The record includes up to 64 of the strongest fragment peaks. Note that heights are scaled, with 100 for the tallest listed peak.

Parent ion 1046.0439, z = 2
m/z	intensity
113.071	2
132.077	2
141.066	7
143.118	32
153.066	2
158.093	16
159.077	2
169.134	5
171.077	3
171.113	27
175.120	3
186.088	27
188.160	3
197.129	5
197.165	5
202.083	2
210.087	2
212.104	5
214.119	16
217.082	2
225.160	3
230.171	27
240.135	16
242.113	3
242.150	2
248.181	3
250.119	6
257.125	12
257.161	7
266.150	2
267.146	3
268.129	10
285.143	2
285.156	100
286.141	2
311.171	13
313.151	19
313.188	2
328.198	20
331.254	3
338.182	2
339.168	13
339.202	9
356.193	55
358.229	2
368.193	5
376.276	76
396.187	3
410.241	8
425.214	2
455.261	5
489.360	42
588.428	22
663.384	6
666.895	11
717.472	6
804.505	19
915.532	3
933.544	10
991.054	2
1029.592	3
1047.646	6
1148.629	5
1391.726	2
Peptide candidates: {"AVNAVGTSENSQESEVIK(+229.16)": 0.99}
Modifications: a TMT 6/10/11-plex tag on K18
Elemental formula: C84[13C]4H148N23[15N]O34
Precursor error: +1.8 ppm
Protein match: Myomesin 2 (Myom2, Q14BI5)
Neutral mass: 2090.073 Da
Residues whose order the peaks leave open: A1-V2, G6-S8, E9-N10, S11-Q12
Marked peaks:
376.276 y_1
489.360 y_2
588.428 y_3
717.472 y_4
804.505 y_5
933.544 y_6
1148.629 y_8
1391.726 y_10
171.113 b_2
285.156 b_3
356.193 b_4
455.261 b_5
915.532 y_6-H2O
267.146 b_3-H2O
268.129 b_3-NH3
338.182 b_4-H2O
339.168 b_4-NH3
143.118 a_2
257.161 a_3
328.198 a_4
141.066 int. GT-H2O
158.093 int. NA-CO
159.077 int. GT
186.088 int. NA
202.083 int. NS
214.119 int. VN
217.082 int. SE
230.171 cleaved tag

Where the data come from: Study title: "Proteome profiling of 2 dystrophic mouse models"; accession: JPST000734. The sample analysed here came from Mus musculus. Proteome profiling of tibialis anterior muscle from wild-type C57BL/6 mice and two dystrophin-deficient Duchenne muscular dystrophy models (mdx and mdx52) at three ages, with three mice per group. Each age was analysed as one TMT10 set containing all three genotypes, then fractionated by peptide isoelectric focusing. The proteins were cleaved with trypsin. Acquired on Q Exactive with HCD.